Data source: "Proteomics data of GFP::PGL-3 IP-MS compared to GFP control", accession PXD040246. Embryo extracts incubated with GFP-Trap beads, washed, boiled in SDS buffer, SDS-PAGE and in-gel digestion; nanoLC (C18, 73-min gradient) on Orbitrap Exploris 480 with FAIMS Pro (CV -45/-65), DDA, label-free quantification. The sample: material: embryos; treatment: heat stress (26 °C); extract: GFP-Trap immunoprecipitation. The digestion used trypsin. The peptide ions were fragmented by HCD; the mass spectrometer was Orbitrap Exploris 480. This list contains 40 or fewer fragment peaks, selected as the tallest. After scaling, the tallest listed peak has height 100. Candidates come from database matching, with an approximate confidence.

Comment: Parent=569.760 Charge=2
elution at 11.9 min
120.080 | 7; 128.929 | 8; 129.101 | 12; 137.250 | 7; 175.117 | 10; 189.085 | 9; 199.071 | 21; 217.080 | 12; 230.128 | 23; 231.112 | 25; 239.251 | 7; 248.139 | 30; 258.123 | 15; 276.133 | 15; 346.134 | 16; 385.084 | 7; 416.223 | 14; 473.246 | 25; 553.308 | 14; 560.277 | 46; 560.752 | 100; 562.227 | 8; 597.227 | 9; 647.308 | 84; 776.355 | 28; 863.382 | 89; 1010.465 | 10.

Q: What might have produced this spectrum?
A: QFSESSGGPSR - 99%

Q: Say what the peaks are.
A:
175.12	y(1)
416.22	y(4)
473.25	y(5)
560.28	y(6)
647.31	y(7)
776.36	y(8)
863.38	y(9)
276.13	b(2)
258.12	b(2)-H2O
346.13	b(3)-NH3
248.14	a(2)
560.75	prec-H2O++
189.09	internal-SE-CO
199.07	internal-SE-H2O
217.08	internal-SE
120.08	F immonium

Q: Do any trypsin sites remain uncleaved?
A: None.

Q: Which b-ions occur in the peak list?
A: b2.

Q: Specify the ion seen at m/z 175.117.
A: The ion y(1) accounts for m/z 175.117: the last residue (R), charge 1+.